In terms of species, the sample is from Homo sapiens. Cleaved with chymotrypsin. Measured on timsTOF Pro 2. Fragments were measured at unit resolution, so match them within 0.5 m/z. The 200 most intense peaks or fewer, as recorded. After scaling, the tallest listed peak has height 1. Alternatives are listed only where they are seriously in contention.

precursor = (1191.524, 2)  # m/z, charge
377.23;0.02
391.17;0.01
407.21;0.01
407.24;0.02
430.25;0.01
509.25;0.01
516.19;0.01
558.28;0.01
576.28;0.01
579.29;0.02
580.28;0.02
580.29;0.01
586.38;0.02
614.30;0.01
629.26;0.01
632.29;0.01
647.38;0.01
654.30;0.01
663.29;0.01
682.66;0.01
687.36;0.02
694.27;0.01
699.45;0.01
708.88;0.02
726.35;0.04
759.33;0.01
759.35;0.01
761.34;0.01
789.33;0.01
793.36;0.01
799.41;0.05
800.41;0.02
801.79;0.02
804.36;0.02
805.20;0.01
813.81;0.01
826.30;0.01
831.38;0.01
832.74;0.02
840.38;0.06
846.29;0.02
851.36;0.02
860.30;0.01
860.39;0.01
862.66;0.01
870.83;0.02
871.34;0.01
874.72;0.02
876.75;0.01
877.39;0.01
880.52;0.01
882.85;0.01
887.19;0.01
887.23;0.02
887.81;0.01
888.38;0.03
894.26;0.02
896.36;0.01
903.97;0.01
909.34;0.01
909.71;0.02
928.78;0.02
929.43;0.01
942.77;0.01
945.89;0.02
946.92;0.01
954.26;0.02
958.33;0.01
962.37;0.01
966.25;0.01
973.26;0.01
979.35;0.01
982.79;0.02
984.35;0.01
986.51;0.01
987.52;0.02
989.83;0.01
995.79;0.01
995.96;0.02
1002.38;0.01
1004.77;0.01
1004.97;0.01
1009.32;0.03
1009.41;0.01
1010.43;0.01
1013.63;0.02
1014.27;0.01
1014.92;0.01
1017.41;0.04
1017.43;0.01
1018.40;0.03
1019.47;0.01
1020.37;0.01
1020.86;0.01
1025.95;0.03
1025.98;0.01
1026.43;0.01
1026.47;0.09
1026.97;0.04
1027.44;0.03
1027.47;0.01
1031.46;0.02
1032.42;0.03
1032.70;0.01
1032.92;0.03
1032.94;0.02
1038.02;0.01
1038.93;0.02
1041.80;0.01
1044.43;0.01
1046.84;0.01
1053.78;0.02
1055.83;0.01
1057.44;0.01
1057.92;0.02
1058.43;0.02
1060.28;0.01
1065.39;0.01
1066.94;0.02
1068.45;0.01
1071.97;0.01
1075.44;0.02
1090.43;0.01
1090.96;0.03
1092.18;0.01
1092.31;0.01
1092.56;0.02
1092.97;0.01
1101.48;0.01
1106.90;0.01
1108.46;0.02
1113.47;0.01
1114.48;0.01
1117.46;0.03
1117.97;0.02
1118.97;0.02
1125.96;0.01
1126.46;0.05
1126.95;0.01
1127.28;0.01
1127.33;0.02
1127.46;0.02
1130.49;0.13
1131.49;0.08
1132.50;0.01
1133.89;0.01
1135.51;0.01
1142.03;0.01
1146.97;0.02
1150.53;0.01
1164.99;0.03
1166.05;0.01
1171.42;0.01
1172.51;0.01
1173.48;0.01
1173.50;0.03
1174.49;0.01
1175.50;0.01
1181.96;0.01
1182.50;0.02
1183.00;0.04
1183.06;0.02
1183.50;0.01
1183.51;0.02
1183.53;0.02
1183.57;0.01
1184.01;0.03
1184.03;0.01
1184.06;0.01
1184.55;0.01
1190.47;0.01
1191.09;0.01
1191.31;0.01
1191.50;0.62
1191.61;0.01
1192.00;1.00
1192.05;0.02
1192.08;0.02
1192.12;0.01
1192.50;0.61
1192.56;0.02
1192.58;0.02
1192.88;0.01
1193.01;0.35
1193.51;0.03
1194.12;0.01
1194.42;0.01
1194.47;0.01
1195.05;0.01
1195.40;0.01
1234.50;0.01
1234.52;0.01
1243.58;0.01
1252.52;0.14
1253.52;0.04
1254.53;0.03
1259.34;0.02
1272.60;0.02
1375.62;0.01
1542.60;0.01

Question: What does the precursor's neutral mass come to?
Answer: 2381.033 Da, i.e. (m/z − 1.00728) × 2.

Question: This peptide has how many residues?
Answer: Its length is 21 residues.

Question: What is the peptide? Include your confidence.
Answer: DSEPKCVEELPEWNFDGSSTL
Estimated confidence: 0.99

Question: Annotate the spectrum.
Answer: 1252.52 (y11), 1130.49 (b10), 1026.47 (y9), 1131.49 (b10 iso1), 840.38 (y8), 1126.46 (b20^2+), 1253.52 (y11 iso1), 1017.41 (b9), 726.35 (y7), 888.38 (b8), 1182.50 (p-18^2+), 579.29 (y6), 407.24 (y4), 759.33 (b7), 860.39 (a8), 1234.50 (y11-18), 1009.41 (y9-17), 1542.60 (b13), 1113.47 (b10-17), 632.29 (a6), 871.34 (b8-17)

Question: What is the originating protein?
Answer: Glutamine synthetase (GLUL, P15104), residues 48 to 68.

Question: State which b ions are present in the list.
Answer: b7, b8, b9, b10, b13 and b20.